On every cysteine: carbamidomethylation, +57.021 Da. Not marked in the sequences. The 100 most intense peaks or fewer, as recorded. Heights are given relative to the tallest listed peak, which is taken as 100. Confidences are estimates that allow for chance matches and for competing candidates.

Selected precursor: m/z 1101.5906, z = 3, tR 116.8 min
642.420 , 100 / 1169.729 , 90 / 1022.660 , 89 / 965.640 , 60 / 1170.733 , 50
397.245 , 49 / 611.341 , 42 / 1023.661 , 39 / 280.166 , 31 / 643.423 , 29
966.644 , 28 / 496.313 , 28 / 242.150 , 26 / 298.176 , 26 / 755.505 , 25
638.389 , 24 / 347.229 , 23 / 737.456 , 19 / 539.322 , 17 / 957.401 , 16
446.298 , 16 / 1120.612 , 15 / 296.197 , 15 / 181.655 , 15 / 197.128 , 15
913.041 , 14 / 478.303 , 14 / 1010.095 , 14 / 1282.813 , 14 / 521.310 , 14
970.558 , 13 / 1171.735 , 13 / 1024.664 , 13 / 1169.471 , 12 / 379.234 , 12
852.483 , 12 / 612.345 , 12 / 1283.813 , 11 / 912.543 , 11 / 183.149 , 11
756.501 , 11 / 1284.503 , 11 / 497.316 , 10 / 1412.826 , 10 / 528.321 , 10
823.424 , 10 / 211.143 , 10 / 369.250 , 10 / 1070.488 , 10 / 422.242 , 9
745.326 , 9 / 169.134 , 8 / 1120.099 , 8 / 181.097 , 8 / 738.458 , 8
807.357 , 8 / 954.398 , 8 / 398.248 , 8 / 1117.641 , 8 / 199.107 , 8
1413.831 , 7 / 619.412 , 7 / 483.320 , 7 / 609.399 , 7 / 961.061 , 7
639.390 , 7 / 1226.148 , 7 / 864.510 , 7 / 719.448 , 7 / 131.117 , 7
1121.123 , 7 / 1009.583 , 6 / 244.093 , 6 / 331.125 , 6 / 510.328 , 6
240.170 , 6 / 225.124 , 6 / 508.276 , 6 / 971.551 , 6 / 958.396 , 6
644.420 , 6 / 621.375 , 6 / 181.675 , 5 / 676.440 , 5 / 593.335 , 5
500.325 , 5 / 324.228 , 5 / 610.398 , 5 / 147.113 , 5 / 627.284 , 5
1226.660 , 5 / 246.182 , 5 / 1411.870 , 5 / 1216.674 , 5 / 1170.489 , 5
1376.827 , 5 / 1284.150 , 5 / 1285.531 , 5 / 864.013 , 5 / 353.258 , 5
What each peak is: 147.113 [y1+ +K], 246.182 [y2+ +V], 347.229 [y3+ +T], 446.298 [y4+ +V], 642.420 [y6+ +PV], 755.505 [y7+ +L], 965.640 [y9+ +PI], 483.320 [y9++], 1022.660 [y10+ +G], 1169.729 [y11+ +F], 1282.813 [y12+ +I], 1411.870 [y13+ +E], 1120.099 [y21++], 1226.148 [y23++ +PD], 242.150 [b2+ +IQ], 539.322 [b5+ +PTV], 638.389 [b6+ +V], 737.456 [b7+ +V], 852.483 [b8+ +D], 369.250 [y7-H2O++], 225.124 [b2-NH3+], 422.242 [b4-H2O+], 521.310 [b5-H2O+], 719.448 [b7-H2O+], 169.134 [internal PV-CO], 181.097 [internal PT-H2O], 183.149 [internal PL-CO], 197.128 [internal PV], 199.107 [internal PT], 211.143 [internal PL], 244.093 [internal NE], 280.166 [internal PTV-H2O], 296.197 [internal PVV], 298.176 [internal PTV], 324.228 [internal PIL], 331.125 [internal SNE], 397.245 [internal PTVV], 496.313 [internal PTVVV], 611.341 [internal PTVVVD], 627.284 [internal PDGPLM[+15.9949]], 398.248 [internal PTVV isotope], 497.316 [internal PTVVV isotope], 612.345 [internal PTVVVD isotope], 639.390 [b6+ isotope], 643.423 [y6+ isotope], 644.420 [y6+ 2nd isotope], 738.458 [b7+ isotope], 756.501 [y7+ isotope], 966.644 [y9+ isotope], 1023.661 [y10+ isotope], 1024.664 [y10+ 2nd isotope], 1170.733 [y11+ isotope], 1171.735 [y11+ 2nd isotope], 1226.660 [y23++ isotope], 1283.813 [y12+ isotope]
Best hit: IQPTVVVDPDPDGPLM[+15.9949]SNEIFGPILPVVTVK, 0.99
Elemental formula: C151H244N34O46S | Matched intensity: 75% | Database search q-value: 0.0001 | Protein match: Aldehyde dehydrogenase (Rv0147, P96824) | Residues: 365-395 | Observed mass: 3301.750 Da

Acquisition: This one is from Mycobacterium tuberculosis H37Rv. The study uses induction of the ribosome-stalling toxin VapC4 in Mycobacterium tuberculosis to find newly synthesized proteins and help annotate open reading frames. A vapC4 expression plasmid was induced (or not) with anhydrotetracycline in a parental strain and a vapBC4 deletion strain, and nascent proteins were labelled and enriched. The peptides result from digestion with trypsin. Measurements were performed with Orbitrap Eclipse as the instrument.